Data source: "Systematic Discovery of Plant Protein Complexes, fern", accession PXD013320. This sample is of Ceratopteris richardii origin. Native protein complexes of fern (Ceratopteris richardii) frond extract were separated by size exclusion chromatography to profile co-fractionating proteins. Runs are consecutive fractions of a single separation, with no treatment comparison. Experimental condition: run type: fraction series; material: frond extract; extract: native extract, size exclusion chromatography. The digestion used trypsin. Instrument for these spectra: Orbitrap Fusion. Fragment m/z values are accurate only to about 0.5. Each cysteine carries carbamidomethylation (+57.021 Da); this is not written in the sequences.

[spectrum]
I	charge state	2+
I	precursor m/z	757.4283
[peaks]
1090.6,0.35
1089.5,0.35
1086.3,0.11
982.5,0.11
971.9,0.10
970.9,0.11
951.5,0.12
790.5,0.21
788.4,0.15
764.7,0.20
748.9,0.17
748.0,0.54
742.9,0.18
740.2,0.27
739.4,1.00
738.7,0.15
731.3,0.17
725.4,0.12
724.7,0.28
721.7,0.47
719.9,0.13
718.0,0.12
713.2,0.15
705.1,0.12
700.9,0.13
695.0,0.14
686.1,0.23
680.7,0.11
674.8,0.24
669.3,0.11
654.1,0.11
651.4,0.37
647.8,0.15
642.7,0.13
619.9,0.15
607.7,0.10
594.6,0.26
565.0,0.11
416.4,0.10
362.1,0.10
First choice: VLIVGGGQGGIM[+15.9949]LGAR
Confidence: weak
Close rivals: none close
What each peak is:
416.4 → y4
790.5 → y8
1089.5 → y12
651.4 → y14²⁺
951.5 → b11
748.0 → prec-H2O²⁺